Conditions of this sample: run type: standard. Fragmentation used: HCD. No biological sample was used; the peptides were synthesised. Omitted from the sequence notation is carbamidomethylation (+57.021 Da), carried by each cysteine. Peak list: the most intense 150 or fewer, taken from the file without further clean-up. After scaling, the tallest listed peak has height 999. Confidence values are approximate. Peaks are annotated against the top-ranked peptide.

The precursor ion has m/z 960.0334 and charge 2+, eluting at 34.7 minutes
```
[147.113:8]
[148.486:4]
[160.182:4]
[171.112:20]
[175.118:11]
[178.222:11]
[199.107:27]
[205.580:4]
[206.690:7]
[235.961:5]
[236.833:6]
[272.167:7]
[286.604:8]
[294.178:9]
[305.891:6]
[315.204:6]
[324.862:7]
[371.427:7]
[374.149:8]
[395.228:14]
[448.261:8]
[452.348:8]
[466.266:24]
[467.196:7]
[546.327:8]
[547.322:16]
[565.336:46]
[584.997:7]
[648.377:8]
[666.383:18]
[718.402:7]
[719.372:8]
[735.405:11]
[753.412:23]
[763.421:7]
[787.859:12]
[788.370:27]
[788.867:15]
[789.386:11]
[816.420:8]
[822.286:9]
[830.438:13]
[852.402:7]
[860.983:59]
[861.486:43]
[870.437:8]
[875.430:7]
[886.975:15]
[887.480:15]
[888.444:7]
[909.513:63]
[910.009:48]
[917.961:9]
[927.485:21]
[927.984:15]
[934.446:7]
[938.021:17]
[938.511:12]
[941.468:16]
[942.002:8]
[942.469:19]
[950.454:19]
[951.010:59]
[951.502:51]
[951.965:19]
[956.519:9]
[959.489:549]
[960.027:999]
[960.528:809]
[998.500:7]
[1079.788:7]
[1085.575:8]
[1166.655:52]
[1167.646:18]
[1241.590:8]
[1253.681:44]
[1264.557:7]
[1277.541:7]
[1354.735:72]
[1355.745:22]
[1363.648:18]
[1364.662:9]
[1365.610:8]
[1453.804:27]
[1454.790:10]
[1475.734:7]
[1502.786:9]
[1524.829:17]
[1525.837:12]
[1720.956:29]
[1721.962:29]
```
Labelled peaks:
  147.113 y1
  171.112 a2
  199.107 b2
  395.228 b4
  448.261 b5-18
  466.266 b5
  546.327 y5
  547.322 b6-18
  565.336 b6
  648.377 b7-18
  666.383 b7
  718.402 y7
  735.405 b8-18
  753.412 b8
  830.438 b17(2+)
  860.983 y17(2+)
  861.486 y17(2+) isotope
  886.975 b18(2+)
  887.480 b18(2+) isotope
  909.513 y18(2+)
  910.009 y18(2+) isotope
  938.511 y9-18
  956.519 y9
  960.027 p(2+)
  960.528 p(2+) isotope
  1166.655 y11
  1253.681 y12
  1354.735 y13
  1355.745 y13 isotope
  1453.804 y14
  1524.829 y15
  1525.837 y15 isotope
  1720.956 y17
  1721.962 y17 isotope
Call: TPPVAVTSPITHTAQSALK
ID confidence: 99%
Matched intensity: 69% | Order not shown by the fragments: P3-V4, P9-I10, T11-H12, T13-A14, Q15-A17